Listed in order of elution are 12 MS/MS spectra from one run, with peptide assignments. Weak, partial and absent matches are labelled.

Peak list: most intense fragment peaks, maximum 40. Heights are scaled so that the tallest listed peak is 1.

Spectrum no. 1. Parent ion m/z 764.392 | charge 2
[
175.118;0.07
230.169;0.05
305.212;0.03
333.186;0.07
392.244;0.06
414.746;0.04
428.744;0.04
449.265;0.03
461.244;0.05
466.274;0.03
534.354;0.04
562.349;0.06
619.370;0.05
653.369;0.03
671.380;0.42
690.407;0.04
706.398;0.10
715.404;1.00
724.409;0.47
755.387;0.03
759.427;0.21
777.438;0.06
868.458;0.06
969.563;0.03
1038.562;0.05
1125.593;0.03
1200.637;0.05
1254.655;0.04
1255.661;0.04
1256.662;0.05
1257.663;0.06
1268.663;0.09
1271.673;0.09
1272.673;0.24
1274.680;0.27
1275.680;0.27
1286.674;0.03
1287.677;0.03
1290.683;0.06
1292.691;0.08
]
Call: (tmtpro)-SGLGAS(ph)PLQSAR
Assignment confidence: secure, 99%
Fragment ions: y1+ 175.118, y3+ 333.186, y4+ 461.244, y6+ 671.380, b1+ 392.244, b2+ 449.265, b3+ 562.349, b4+ 619.370, b5+ 690.407, y6-H2O+ 653.369, y9-H3PO4+ 868.458, y11-H3PO4+ 1038.562, b6-H3PO4+ 759.427, b8-H3PO4+ 969.563, a3+ 534.354, precursor-H3PO4++ 715.404, precursor-H2O++ 755.387, cleaved tag 305.212

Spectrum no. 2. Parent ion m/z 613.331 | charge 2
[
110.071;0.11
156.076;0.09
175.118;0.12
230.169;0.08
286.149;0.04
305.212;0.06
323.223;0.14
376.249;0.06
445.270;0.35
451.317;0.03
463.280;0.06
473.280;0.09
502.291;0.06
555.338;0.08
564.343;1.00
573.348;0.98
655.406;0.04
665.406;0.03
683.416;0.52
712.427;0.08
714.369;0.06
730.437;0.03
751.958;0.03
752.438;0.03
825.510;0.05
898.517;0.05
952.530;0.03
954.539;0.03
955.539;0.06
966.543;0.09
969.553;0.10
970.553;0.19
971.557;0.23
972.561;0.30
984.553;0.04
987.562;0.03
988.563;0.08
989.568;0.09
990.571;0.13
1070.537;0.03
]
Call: (tmtpro)-AS(ph)PLGLQR
Assignment confidence: secure, 98%
Fragment ions: y1+ 175.118, y4+ 473.280, y6+ 683.416, b1+ 376.249, y2-NH3+ 286.149, y7-H3PO4+ 752.438, b2-H3PO4+ 445.270, b4-H3PO4+ 655.406, b5-H3PO4+ 712.427, b6-H3PO4+ 825.510, precursor-H3PO4++ 564.343, cleaved tag 305.212

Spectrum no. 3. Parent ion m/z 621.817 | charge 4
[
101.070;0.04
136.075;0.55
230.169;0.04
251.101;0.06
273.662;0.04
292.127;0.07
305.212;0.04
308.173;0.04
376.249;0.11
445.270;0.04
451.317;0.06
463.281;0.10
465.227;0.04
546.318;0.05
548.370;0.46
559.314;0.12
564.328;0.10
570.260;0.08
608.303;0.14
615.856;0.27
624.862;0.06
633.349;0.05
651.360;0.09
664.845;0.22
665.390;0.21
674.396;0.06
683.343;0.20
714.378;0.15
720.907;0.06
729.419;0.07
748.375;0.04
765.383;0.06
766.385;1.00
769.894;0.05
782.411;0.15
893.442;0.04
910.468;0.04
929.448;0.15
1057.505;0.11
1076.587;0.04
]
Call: (tmtpro)-ASTSDYQVISDRQT(ph)PK(tmtpro)
Assignment confidence: favoured, 75%
Next best: (tmtpro)-ASTSDYQVIS(ph)DRQTPK(tmtpro) (outside chance, 20%)
Fragment ions, taking the likeliest candidate: y1+ 451.317, y2+ 548.370, y7++ 608.303, y8++ 664.845, y9++ 714.378, b1+ 376.249, b2+ 463.281, b3+ 564.328, b4+ 651.360, b5+ 766.385, b6+ 929.448, b7+ 1057.505, y7-H3PO4++ 559.314, y8-H3PO4++ 615.856, y9-H3PO4++ 665.390, y10-H3PO4++ 729.419, y10-NH3++ 769.894, b2-H2O+ 445.270, b3-H2O+ 546.318, b4-H2O+ 633.349, b5-H2O+ 748.375, int YQ 292.127, Imm-Q 101.070, Imm-Y 136.075, cleaved tag 305.212

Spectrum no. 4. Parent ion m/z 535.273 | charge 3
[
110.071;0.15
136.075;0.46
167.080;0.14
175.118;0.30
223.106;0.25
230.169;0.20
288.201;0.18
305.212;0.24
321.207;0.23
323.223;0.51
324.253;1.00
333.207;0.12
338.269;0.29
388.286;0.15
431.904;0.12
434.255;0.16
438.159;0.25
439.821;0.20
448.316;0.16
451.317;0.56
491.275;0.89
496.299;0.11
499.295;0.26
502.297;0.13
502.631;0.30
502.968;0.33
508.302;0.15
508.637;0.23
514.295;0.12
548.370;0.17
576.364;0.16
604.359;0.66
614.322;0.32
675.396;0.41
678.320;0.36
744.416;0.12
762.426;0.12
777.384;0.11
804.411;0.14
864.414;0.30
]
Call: (tmtpro)-GELASYDM(ox)QLR isolated at M+1
Assignment confidence: secure, 98%
Fragment ions: y1+ 175.118, y2+ 288.201, y5+ 678.320, b2+ 491.275, b3+ 604.359, b4+ 675.396, b5+ 762.426, y4-CH4SO+ 499.295, y5-CH4SO+ 614.322, y6-CH4SO+ 777.384, y7-CH4SO+ 864.414, b5-H2O+ 744.416, a3+ 576.364, Imm-Y 136.075, cleaved tag 305.212

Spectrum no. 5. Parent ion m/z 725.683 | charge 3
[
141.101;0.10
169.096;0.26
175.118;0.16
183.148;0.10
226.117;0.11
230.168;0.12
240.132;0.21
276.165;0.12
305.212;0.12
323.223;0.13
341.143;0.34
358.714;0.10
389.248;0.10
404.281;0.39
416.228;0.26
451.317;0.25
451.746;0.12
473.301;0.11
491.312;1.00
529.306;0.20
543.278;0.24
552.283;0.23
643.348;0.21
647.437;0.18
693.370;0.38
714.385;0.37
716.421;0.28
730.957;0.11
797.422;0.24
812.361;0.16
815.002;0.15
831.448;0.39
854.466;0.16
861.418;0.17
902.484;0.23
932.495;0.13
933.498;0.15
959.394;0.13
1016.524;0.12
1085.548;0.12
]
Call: (tmtpro)-VSPQDANSLM(ox)ANGT(ph)LTR
Assignment confidence: secure, 98%
Fragment ions: y1+ 175.118, y2+ 276.165, y3+ 389.248, y7+ 812.361, y8+ 959.394, b1+ 404.281, b2+ 491.312, b4+ 716.421, b5+ 831.448, b6+ 902.484, b7+ 1016.524, y5-H3PO4+ 529.306, y6-H3PO4+ 643.348, y7-H3PO4+ 714.385, y8-H3PO4+ 861.418, b2-H2O+ 473.301, b8-H2O+ 1085.548, int PQ 226.117, int PQD 341.143, cleaved tag 305.212

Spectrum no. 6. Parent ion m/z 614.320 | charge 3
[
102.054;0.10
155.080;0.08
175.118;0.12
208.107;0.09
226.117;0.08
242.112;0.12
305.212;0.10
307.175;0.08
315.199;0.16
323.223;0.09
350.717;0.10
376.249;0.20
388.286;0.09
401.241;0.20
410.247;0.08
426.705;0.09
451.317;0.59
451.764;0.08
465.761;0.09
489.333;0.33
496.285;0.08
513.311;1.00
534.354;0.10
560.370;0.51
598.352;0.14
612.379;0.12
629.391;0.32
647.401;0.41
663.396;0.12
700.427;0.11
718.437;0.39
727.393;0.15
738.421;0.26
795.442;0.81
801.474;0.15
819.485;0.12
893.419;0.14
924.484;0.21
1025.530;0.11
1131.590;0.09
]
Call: (tmtpro)-AIASATEGGS(ph)VPQIR
Assignment confidence: secure, 98%
Fragment ions: y1+ 175.118, y4+ 513.311, y5+ 612.379, y8+ 893.419, b1+ 376.249, b2+ 489.333, b3+ 560.370, b4+ 647.401, b5+ 718.437, b6+ 819.485, y4-NH3+ 496.285, y7-H3PO4+ 738.421, y8-H3PO4+ 795.442, y9-H3PO4+ 924.484, y10-H3PO4+ 1025.530, b4-H2O+ 629.391, b5-H2O+ 700.427, b6-H2O+ 801.474, b10-H3PO4+ 1131.590, int PQ 226.117, Imm-E 102.054, cleaved tag 305.212

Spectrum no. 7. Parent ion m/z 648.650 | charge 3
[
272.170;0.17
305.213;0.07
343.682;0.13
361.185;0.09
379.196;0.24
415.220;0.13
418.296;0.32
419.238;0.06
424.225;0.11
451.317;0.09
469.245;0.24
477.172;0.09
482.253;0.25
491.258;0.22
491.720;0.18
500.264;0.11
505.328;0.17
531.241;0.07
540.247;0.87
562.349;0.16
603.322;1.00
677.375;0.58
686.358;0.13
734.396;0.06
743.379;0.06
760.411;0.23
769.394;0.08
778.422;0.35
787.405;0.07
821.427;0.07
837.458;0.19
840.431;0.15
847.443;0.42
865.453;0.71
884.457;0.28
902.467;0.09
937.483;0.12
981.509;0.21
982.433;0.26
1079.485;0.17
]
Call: (tmtpro)-LSGDTSPPTT(ph)PSFPR
Assignment confidence: secure, 98%
Fragment ions: y2+ 272.170, y3+ 419.238, y5+ 603.322, y8+ 982.433, y8++ 491.720, y9+ 1079.485, y9++ 540.247, b1+ 418.296, b2+ 505.328, b3+ 562.349, b4+ 677.375, b5+ 778.422, b6+ 865.453, y6-H3PO4+ 686.358, y6-H3PO4++ 343.682, y7-H3PO4+ 787.405, y8-H3PO4+ 884.457, y9-H3PO4+ 981.509, y9-H3PO4++ 491.258, y9-H2O++ 531.241, b5-H2O+ 760.411, b6-H2O+ 847.443, a6+ 837.458, int PPTT(ph) 477.172, cleaved tag 305.213

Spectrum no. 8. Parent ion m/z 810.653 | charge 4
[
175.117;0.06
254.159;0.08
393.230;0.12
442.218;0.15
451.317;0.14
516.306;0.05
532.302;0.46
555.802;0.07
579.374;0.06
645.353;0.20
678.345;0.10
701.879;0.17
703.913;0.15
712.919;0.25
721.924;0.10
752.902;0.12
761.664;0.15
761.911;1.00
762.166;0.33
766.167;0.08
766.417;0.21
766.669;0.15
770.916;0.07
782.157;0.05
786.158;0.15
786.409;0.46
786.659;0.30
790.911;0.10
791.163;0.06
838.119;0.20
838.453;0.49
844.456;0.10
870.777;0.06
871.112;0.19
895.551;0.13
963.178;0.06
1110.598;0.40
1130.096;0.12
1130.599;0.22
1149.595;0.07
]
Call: (tmtpro)-SAS(ph)PRPAPAETLRPFS(ph)PPQGPPPPPAR
Assignment confidence: uncertain, 45%
Next best: (tmtpro)-S(ph)ASPRPAPAETLRPFS(ph)PPQGPPPPPAR (outside chance, 10%); (tmtpro)-SAS(ph)PRPAPAET(ph)LRPFSPPQGPPPPPAR (outside chance, 5%)
Fragment ions, taking the likeliest candidate: y1+ 175.117, y11+ 1110.598, y11++ 555.802, y24+++ 870.777, b5++ 442.218, y22-H3PO4++ 1130.096, b3-H3PO4+ 532.302, b5-H3PO4++ 393.230, precursor-H3PO4++++ 786.158, precursor-H3PO4++++ 13C 786.409, precursor-H3PO4++++ 13C2 786.659, y24+++ 13C 871.112, y22-H3PO4++ 13C 1130.599

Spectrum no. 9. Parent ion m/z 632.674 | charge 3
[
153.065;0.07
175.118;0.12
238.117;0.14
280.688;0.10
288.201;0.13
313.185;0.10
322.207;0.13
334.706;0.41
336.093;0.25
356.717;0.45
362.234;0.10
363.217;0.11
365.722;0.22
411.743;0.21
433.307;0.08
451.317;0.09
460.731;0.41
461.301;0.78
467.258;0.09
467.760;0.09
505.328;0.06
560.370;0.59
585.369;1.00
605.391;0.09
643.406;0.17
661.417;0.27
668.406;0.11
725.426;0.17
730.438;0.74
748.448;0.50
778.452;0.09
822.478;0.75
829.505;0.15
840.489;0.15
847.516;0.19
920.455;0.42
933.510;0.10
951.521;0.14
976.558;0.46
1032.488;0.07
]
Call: (tmtpro)-GVVTSVEPGT(ph)PTVLR
Assignment confidence: secure, 98%
Fragment ions: y1+ 175.118, y2+ 288.201, y5+ 585.369, y8+ 920.455, y8++ 460.731, b1+ 362.234, b2+ 461.301, b3+ 560.370, b4+ 661.417, b5+ 748.448, b6+ 847.516, b7+ 976.558, y6-H3PO4+ 668.406, y6-H3PO4++ 334.706, y7-H3PO4+ 725.426, y7-H3PO4++ 363.217, y8-H3PO4+ 822.478, y8-H3PO4++ 411.743, y9-H3PO4+ 951.521, b4-H2O+ 643.406, b5-H2O+ 730.438, b6-H2O+ 829.505, a2+ 433.307, int PGT(ph) 336.093

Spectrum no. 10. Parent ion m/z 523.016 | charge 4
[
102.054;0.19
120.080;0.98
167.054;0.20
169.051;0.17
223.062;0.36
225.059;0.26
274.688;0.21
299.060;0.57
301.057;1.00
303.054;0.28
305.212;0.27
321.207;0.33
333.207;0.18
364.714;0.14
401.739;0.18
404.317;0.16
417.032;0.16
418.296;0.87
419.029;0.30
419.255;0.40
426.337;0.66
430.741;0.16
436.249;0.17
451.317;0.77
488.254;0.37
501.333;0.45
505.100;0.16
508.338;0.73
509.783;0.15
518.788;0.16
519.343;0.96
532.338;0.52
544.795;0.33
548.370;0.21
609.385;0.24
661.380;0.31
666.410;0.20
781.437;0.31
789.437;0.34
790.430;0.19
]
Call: (tmtpro)-LTFDSSFS(ph)PNTGK(tmtpro)
Assignment confidence: favoured, 75%
Next best: (tmtpro)-LTFDS(ph)SFSPNTGK(tmtpro) (outside chance, 10%); (tmtpro)-LTFDSS(ph)FSPNTGK(tmtpro) (outside chance, 10%)
Fragment ions, taking the likeliest candidate: y1+ 451.317, y2+ 508.338, y3+ 609.385, b1+ 418.296, b2+ 519.343, b3+ 666.410, b4+ 781.437, y5-H2O++ 401.739, y7-H3PO4++ 518.788, b2-H2O+ 501.333, Imm-F 120.080, cleaved tag 305.212

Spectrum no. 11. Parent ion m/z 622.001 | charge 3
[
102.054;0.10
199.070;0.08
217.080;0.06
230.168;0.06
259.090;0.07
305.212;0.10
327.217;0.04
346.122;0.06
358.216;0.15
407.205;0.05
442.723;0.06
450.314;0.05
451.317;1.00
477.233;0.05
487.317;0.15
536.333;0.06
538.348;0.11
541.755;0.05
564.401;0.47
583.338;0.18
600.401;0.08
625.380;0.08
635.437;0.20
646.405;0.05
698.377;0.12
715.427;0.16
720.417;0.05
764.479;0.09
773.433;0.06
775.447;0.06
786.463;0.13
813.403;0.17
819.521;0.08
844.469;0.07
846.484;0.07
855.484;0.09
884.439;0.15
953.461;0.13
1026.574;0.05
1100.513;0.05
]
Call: (tmtpro)-S(ph)LLDASEEAIK(tmtpro)
Assignment confidence: secure, 98%
Fragment ions: y1+ 451.317, y2+ 564.401, y3+ 635.437, y4+ 764.479, b3+ 698.377, b4+ 813.403, b5+ 884.439, b7+ 1100.513, b2-H3PO4+ 487.317, b3-H3PO4+ 600.401, b4-H3PO4+ 715.427, b5-H3PO4+ 786.463, b6-H2O+ 953.461, int SE-H2O 199.070, int SE 217.080, int EE 259.090, int SEE 346.122, Imm-E 102.054, cleaved tag 305.212

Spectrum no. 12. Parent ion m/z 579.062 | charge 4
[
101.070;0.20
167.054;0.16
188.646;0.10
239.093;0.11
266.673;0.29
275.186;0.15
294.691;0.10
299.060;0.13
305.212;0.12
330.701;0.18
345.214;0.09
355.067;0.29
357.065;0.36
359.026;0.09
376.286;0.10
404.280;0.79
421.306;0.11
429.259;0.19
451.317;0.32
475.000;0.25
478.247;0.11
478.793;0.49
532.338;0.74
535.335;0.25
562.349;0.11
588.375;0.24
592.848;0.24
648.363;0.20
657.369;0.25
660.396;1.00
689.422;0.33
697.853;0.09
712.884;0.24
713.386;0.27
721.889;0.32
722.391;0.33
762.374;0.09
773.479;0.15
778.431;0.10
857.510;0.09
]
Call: (tmtpro)-VQQLEEDIVS(ph)VTHK(tmtpro)
Assignment confidence: secure, 98%
Fragment ions: y1+ 451.317, y2+ 588.375, y2++ 294.691, y3+ 689.422, y3++ 345.214, y5++ 478.247, b1+ 404.280, b2+ 532.338, b3+ 660.396, b4+ 773.479, y5-H3PO4+ 857.510, y5-H3PO4++ 429.259, y6-H3PO4++ 478.793, y7-H3PO4++ 535.335, y8-H3PO4++ 592.848, y9-H3PO4++ 657.369, y10-H3PO4++ 721.889, y11-H3PO4++ 778.431, a1+ 376.286, Imm-Q 101.070, cleaved tag 305.212, y10-H3PO4++ 13C 722.391

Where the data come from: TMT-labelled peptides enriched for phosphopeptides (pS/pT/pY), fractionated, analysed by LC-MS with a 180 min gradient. Recorded for this sample: fraction: 7. The digesting enzyme was trypsin. Fragmentation was carried out by HCD.